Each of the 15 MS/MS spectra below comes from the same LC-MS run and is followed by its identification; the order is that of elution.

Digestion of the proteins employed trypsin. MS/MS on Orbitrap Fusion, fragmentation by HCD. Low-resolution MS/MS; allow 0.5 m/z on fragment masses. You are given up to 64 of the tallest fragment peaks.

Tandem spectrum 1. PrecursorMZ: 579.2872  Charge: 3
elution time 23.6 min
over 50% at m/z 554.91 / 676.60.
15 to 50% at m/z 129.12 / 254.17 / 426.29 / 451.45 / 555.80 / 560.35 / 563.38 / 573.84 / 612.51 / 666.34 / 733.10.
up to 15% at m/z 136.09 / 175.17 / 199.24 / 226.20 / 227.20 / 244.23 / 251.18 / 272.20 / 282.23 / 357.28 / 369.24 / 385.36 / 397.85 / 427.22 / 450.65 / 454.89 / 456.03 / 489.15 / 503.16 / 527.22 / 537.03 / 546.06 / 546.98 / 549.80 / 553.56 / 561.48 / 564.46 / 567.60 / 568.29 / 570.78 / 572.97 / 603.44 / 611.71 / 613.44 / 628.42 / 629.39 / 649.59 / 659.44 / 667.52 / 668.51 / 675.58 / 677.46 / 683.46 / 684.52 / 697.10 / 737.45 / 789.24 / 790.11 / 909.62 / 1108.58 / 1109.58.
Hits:
  GTLIKDPCNKCHGHGR, good
Peak identities: 554.91 = y_10++, 676.60 = y_12++, 254.17 = b_3-H2O, 612.51 = y_11++, 733.10 = y_13++, 560.35 = y_15+++, 563.38 = y_5, 666.34 = y_6, 426.29 = y_4, 451.45 = y_12+++, 628.42 = b_6, 272.20 = b_3, 489.15 = y_13+++, 1108.58 = y_10, 454.89 = y_8++, 357.28 = a_4, 282.23 = y_5++, 397.85 = y_7++, 675.58 = b_13-H2O++, 603.44 = y_11-H2O++, 629.39 = b_6 isotope, 244.23 = a_3, 369.24 = y_3, 427.22 = y_4 isotope, 1109.58 = y_10 isotope, 175.17 = y_1, 385.36 = b_4

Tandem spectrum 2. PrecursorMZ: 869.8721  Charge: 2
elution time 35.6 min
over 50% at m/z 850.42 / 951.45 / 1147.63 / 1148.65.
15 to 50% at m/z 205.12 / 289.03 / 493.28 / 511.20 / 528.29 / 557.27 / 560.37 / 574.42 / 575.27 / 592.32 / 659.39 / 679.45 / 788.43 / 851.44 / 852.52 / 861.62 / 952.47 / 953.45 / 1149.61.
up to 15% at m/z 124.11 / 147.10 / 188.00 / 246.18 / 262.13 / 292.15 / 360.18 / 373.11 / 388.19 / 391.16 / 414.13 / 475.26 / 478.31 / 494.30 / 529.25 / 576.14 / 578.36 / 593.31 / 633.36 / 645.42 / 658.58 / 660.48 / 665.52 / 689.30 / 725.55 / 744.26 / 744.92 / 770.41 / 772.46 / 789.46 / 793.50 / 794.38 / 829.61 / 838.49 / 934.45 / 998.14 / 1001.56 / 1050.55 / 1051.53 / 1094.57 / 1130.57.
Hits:
  GM[+15.9949]GESNPVTGNTCDNVK, good
Peak identities: 1147.63 = y_11, 1148.65 = y_11 isotope, 951.45 = y_9, 850.42 = y_8, 952.47 = y_9 isotope, 574.42 = y_11++, 851.44 = y_8 isotope, 592.32 = b_6, 205.12 = b_2, 788.43 = b_8, 679.45 = y_6, 689.30 = b_7, 391.16 = b_4, 578.36 = y_5, 793.50 = y_7, 246.18 = y_2, 147.10 = y_1, 1050.55 = y_10, 262.13 = b_3, 360.18 = y_3, 934.45 = y_9-NH3, 1130.57 = y_11-NH3, 770.41 = b_8-H2O, 475.26 = y_4, 478.31 = b_5, 373.11 = b_4-H2O, 593.31 = b_6 isotope

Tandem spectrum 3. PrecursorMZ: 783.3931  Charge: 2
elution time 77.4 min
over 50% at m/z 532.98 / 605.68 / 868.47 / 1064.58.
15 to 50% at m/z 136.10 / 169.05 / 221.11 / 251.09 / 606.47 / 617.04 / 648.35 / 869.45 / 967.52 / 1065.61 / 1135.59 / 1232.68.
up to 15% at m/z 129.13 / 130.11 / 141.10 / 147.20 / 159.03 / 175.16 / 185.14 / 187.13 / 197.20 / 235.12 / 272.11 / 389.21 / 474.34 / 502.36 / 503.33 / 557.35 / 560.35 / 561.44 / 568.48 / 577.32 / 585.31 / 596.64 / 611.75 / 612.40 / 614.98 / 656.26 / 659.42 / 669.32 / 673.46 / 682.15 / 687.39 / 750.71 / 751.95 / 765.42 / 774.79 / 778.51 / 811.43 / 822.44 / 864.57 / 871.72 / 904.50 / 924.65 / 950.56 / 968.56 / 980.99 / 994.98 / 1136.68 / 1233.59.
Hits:
  YGLPAPVGYACTTPR, good
Peak identities: 532.98 = y_10++, 1064.58 = y_10, 868.47 = y_8, 617.04 = y_12++, 1065.61 = y_10 isotope, 869.45 = y_8 isotope, 648.35 = y_6, 1232.68 = y_12, 221.11 = b_2, 967.52 = y_9, 1135.59 = y_11, 568.48 = y_11++, 474.34 = y_4, 560.35 = y_5-NH3, 577.32 = y_5, 502.36 = b_5, 1233.59 = y_12 isotope, 175.16 = y_1, 811.43 = y_7, 1136.68 = y_11 isotope, 968.56 = y_9 isotope, 272.11 = y_2, 673.46 = y_13++, 950.56 = y_9-NH3

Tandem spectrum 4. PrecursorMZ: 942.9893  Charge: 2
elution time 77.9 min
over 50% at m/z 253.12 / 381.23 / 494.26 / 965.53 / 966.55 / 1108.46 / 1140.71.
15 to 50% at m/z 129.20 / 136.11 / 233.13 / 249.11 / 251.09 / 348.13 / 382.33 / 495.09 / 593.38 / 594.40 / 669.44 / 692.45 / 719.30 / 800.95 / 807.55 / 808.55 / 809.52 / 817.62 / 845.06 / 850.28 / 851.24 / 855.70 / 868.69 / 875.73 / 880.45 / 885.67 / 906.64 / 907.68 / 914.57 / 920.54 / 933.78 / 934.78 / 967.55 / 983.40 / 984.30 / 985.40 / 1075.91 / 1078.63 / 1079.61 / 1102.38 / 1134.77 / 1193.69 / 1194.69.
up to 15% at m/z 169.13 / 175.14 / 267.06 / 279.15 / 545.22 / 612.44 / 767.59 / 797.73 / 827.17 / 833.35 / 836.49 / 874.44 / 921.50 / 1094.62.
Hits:
  DHQIVVDIPHGEAWLR, firm
Peak identities: 965.53 = y_8, 381.23 = b_3, 253.12 = b_2, 494.26 = b_4, 966.55 = y_8 isotope, 807.55 = b_7, 593.38 = b_5, 1078.63 = y_9, 885.67 = y_15++, 808.55 = b_7 isotope, 1079.61 = y_9 isotope, 692.45 = b_6, 1193.69 = y_10, 920.54 = b_8, 495.09 = b_4 isotope, 594.40 = b_5 isotope, 382.33 = b_3 isotope, 175.14 = y_1

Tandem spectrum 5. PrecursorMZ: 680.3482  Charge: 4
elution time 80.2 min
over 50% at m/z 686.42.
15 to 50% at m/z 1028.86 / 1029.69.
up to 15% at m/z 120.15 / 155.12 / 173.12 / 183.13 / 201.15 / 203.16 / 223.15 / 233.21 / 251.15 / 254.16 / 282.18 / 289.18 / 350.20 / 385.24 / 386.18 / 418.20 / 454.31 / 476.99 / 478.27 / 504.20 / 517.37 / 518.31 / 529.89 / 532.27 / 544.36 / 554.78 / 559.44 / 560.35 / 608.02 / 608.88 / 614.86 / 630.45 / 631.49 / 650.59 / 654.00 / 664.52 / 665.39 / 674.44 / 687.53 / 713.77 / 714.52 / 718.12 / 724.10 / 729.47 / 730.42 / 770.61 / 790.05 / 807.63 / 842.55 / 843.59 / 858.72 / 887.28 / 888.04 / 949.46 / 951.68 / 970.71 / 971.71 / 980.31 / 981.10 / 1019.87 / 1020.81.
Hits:
  EAVCFIPGEGHTLQEHQIVLVEGGR, good
Peak identities: 686.42 = y_19+++, 1028.86 = y_19++, 724.10 = y_20+++, 385.24 = b_4-H2O, 201.15 = b_2, 729.47 = y_7, 842.55 = y_8, 630.45 = y_6, 173.12 = a_2, 120.15 = immonium F, 790.05 = y_14++, 532.27 = b_5-H2O, 970.71 = y_9, 517.37 = y_5, 183.13 = b_2-H2O, 386.18 = b_4-H2O isotope, 418.20 = y_4, 843.59 = y_8 isotope, 282.18 = b_3-H2O, 289.18 = y_3, 631.49 = y_6 isotope

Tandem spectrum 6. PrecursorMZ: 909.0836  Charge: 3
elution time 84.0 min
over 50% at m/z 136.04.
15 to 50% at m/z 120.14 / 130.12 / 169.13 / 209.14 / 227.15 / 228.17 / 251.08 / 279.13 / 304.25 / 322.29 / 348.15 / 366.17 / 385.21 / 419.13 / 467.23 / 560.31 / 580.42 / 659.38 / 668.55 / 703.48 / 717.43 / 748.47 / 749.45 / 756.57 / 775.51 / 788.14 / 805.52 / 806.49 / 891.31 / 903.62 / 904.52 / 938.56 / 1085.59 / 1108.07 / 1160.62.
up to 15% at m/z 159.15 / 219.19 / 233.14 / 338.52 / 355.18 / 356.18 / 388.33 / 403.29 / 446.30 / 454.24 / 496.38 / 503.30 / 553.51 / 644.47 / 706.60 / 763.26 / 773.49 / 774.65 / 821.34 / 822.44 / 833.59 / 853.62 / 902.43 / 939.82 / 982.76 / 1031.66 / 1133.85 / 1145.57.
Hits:
  HALPEQVYFVCYDEENAHLYER, good
Peak identities: 136.04 = immonium Y, 209.14 = b_2, 304.25 = y_2, 775.51 = b_7, 938.56 = b_8, 322.29 = b_3, 120.14 = immonium F, 1085.59 = b_9, 467.23 = y_3, 717.43 = y_5, 659.38 = b_6-NH3, 580.42 = y_4, 1160.62 = y_9, 902.43 = y_7, 1031.66 = y_8, 644.47 = b_11++, 388.33 = b_7++

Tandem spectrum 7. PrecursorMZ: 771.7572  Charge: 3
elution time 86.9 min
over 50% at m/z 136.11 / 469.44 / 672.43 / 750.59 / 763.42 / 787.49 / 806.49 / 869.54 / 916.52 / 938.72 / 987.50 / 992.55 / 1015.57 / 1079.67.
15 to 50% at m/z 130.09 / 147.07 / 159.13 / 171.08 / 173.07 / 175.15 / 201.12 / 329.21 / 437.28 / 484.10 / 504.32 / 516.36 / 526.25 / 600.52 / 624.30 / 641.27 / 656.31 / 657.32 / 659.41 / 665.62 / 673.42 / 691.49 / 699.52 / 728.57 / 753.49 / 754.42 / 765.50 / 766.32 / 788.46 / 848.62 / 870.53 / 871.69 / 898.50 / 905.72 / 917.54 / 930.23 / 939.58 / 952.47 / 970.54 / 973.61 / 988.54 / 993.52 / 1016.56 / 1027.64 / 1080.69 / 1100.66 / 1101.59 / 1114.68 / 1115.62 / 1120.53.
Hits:
  LSTIEKADEIVVVEDGVIVER, firm
Peak identities: 916.52 = y_8, 1015.57 = y_9, 787.49 = y_7, 672.43 = y_6 or b_6, 987.50 = b_9, 917.54 = y_8 isotope, 1100.66 = b_10 or y_20++, 788.46 = y_7 isotope, 516.36 = y_4, 1016.56 = y_9 isotope, 201.12 = b_2, 699.52 = b_13++, 1114.68 = y_10, 728.57 = y_13++, 175.15 = y_1, 988.54 = b_9 isotope, 600.52 = b_11++, 173.07 = a_2, 898.50 = y_8-H2O

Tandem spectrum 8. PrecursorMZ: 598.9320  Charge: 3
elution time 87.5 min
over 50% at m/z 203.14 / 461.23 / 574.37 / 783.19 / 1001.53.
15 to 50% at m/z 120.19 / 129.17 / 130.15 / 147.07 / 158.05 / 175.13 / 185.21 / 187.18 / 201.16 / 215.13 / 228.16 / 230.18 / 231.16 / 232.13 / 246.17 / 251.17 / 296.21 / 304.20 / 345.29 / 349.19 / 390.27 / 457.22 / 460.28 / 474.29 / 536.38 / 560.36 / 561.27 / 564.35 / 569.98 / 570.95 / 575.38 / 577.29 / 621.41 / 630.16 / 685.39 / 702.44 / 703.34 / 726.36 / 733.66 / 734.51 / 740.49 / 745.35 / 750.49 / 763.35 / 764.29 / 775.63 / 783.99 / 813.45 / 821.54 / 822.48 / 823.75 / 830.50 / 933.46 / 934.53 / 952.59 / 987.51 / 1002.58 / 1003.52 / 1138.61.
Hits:
  QMDVCADVCQQIAGGEK, good
Peak identities: 461.23 = y_5, 574.37 = y_6, 763.35 = b_7, 231.16 = y_5++, 702.44 = y_7, 390.27 = y_4, 745.35 = b_7-H2O, 933.46 = y_9, 147.07 = y_1, 830.50 = y_8, 813.45 = y_8-NH3, 129.17 = y_1-H2O, 457.22 = b_4-NH3, 474.29 = b_4, 934.53 = y_9 isotope, 685.39 = y_7-NH3, 764.29 = b_7 isotope, 577.29 = b_5

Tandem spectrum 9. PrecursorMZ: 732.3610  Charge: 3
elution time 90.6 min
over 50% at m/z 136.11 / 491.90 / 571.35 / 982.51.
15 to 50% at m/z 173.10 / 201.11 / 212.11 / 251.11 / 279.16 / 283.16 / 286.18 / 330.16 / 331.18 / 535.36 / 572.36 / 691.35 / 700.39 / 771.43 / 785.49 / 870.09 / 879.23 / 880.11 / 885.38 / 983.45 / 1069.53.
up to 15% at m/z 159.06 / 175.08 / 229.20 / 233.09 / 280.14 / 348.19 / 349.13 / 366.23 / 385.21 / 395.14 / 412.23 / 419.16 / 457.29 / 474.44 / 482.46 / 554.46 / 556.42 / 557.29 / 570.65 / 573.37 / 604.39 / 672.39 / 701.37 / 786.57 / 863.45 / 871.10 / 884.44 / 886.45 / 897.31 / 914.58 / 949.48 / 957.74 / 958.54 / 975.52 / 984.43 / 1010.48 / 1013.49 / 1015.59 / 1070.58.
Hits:
  AEEAGVDLVEISPNAEPPVCR, good
Peak identities: 571.35 = y_5, 982.51 = y_9, 491.90 = y_9++, 572.36 = y_5 isotope, 983.45 = y_9 isotope, 1069.53 = y_10, 201.11 = b_2, 885.38 = y_8, 700.39 = y_6, 173.10 = a_2, 771.43 = y_7, 535.36 = y_10++, 286.18 = y_5++, 330.16 = b_3, 785.49 = b_8, 1013.49 = b_10, 884.44 = b_9, 1070.58 = y_10 isotope, 886.45 = y_8 isotope, 557.29 = b_6, 672.39 = b_7, 175.08 = y_1, 701.37 = y_6 isotope, 457.29 = y_4-NH3

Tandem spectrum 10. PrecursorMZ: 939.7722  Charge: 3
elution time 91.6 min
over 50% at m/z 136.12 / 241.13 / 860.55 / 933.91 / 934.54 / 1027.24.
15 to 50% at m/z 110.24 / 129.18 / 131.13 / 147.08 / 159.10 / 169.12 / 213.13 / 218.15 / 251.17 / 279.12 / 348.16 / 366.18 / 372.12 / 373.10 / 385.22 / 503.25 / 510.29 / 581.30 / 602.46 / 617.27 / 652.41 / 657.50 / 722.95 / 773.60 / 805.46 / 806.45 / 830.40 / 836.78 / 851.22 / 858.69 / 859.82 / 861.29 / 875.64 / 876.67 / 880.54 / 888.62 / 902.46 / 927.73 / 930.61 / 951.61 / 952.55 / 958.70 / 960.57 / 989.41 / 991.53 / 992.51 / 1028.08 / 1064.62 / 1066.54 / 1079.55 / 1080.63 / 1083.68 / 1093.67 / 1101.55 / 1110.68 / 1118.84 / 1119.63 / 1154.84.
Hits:
  HCMMNGLDSIGLTLQHDDAIAAYEAK, good
Peak identities: 136.12 = immonium Y, 241.13 = b_2, 1027.24 = b_19++, 859.82 = y_24+++, 147.08 = y_1, 602.46 = y_11++, 218.15 = y_2, 958.70 = y_18++, 1066.54 = y_10, 858.69 = y_16++, 372.12 = b_3, 991.53 = b_18++, 951.61 = y_9, 830.40 = y_15++, 876.67 = b_16++, 129.18 = y_1-H2O, 617.27 = b_5, 1083.68 = b_20++, 773.60 = y_14++, 581.30 = y_5, 503.25 = b_4, 722.95 = y_13++ or b_20+++, 213.13 = a_2, 652.41 = y_6, 1154.84 = b_22++, 902.46 = b_8, 1101.55 = y_21++, 510.29 = y_4, 989.41 = b_9

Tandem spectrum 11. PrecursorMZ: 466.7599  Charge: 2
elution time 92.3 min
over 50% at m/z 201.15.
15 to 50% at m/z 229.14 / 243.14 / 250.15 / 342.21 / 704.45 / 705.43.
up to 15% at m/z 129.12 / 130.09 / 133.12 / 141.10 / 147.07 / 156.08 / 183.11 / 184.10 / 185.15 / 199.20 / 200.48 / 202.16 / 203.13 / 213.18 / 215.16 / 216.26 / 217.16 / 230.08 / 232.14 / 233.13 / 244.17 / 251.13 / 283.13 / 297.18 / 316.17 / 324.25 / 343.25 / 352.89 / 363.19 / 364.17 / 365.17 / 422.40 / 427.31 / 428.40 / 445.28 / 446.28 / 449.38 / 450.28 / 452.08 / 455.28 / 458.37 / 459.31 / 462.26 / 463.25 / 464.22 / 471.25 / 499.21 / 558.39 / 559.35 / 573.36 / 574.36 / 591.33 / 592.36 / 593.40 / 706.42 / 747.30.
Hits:
  DILEVICK, good
Peak identities: 201.15 = a_2, 704.45 = y_6, 342.21 = b_3, 250.15 = y_2, 229.14 = b_2, 591.33 = y_5, 363.19 = y_3, 462.26 = y_4, 592.36 = y_5 isotope, 147.07 = y_1, 129.12 = y_1-H2O, 364.17 = y_3 isotope, 573.36 = y_5-H2O, 445.28 = y_4-NH3

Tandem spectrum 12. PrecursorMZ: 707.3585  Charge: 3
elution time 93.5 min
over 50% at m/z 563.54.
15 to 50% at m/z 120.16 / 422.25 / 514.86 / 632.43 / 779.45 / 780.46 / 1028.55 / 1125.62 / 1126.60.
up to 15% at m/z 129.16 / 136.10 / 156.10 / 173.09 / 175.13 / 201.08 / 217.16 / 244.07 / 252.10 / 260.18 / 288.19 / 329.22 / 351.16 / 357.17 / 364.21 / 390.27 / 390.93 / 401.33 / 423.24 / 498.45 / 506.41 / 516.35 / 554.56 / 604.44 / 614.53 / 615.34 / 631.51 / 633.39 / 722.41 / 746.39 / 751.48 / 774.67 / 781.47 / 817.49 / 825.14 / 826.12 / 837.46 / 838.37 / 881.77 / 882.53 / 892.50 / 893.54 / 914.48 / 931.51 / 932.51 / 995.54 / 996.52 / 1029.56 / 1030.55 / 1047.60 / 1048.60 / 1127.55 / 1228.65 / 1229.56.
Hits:
  HNVAPIFICPPNADDDLLR, good
Peak identities: 563.54 = y_10++, 779.45 = b_7, 1125.62 = y_10, 1028.55 = y_9, 632.43 = b_6, 120.16 = immonium F, 1126.60 = y_10 isotope, 780.46 = b_7 isotope, 422.25 = b_4, 514.86 = y_9++, 1029.56 = y_9 isotope, 995.54 = b_9, 633.39 = b_6 isotope, 931.51 = y_8, 996.52 = b_9 isotope, 631.51 = y_5, 401.33 = y_3, 351.16 = b_3, 892.50 = b_8, 390.27 = b_7++, 516.35 = y_4, 751.48 = a_7, 1228.65 = y_11, 817.49 = y_7, 746.39 = y_6, 252.10 = b_2, 175.13 = y_1, 423.24 = b_4 isotope, 932.51 = y_8 isotope, 260.18 = b_5++, 1229.56 = y_11 isotope, 288.19 = y_2, 893.54 = b_8 isotope, 914.48 = y_8-NH3, 604.44 = a_6

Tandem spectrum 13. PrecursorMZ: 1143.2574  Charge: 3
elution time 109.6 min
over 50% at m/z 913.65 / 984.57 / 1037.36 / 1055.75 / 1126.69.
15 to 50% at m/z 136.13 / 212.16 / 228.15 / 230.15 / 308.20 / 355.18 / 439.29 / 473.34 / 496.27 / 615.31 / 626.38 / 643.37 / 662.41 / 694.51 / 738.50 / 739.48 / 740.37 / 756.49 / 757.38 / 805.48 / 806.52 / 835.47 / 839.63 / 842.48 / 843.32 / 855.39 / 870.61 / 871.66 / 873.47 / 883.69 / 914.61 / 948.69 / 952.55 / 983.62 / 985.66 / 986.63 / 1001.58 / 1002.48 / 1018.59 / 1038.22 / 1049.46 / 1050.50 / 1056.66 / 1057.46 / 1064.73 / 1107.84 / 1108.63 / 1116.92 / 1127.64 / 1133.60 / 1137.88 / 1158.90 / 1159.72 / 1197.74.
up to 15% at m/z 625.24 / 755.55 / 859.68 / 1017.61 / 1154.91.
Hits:
  QKAEWQTEPQEPPIPESLAAAAAAAQQLQVAR, good
Peak identities: 1037.36 = y_21++, 984.57 = y_9, 913.65 = y_8, 1126.69 = y_11, 1055.75 = y_10, 985.66 = y_9 isotope, 1056.66 = y_10 isotope, 1001.58 = b_8, 643.37 = b_5, 228.15 = y_2-H2O, 1127.64 = y_11 isotope, 1108.63 = y_11-H2O, 626.38 = b_5-NH3, 842.48 = y_7, 1197.74 = y_12, 473.34 = y_4, 914.61 = y_8 isotope, 439.29 = b_4-H2O, 883.69 = y_18++, 1002.48 = b_8 isotope, 855.39 = b_7-NH3

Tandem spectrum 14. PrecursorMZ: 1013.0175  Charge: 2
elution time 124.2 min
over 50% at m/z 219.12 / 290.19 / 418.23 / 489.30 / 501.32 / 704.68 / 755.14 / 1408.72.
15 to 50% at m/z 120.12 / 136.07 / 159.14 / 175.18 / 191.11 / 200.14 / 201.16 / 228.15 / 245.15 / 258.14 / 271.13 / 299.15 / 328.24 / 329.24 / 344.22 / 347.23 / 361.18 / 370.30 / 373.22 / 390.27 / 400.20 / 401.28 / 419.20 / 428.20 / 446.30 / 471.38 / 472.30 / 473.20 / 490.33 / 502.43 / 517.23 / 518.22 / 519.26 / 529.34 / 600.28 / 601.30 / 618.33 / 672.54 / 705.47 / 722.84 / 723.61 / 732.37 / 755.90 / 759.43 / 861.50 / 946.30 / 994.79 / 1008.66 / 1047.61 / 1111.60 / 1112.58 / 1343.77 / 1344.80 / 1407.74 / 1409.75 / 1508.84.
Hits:
  AFAAGVTPAQCFEM[+15.9949]LALIR, good
Peak identities: 704.68 = y_12++, 290.19 = b_3, 418.23 = b_5, 755.14 = y_13++, 489.30 = a_6, 219.12 = b_2, 401.28 = y_3, 1407.74 = y_12, 472.30 = y_4, 1508.84 = y_13, 618.33 = b_7, 600.28 = b_7-H2O, 517.23 = b_6, 1111.60 = y_9, 120.12 = immonium F, 191.11 = a_2, 390.27 = a_5, 271.13 = y_2-NH3, 361.18 = b_4, 201.16 = b_2-H2O, 344.22 = b_4-NH3, 861.50 = y_7, 175.18 = y_1, 400.20 = b_5-H2O, 1008.66 = y_8, 1112.58 = y_9 isotope, 732.37 = y_6, 601.30 = b_7-H2O isotope

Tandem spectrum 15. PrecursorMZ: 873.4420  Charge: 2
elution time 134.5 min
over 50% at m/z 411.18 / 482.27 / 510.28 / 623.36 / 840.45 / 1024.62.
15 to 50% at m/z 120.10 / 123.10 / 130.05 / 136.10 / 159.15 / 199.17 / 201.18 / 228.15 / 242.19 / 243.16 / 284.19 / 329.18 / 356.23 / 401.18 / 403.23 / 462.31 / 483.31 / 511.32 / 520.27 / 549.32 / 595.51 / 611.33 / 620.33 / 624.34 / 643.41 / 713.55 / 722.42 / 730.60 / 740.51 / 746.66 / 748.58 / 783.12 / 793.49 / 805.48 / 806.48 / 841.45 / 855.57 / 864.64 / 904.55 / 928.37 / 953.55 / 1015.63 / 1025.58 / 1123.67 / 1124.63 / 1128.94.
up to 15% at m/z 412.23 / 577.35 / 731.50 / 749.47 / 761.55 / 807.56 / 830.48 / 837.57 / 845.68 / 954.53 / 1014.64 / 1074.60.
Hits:
  [Gln->pyro-Glu]-QPSDVLVALGYASWEK, firm
Peak identities: 411.18 = b_4, 510.28 = b_5, 1024.62 = y_9, 623.36 = b_6, 482.27 = a_5, 840.45 = y_7, 1123.67 = y_10, 1025.58 = y_9 isotope, 511.32 = b_5 isotope, 953.55 = y_8, 722.42 = b_7, 549.32 = y_4, 1124.63 = y_10 isotope, 624.34 = b_6 isotope, 793.49 = b_8, 864.64 = p-H2O++, 841.45 = y_7 isotope, 159.15 = immonium W, 620.33 = y_5, 136.10 = immonium Y, 462.31 = y_3, 412.23 = b_4 isotope, 954.53 = y_8 isotope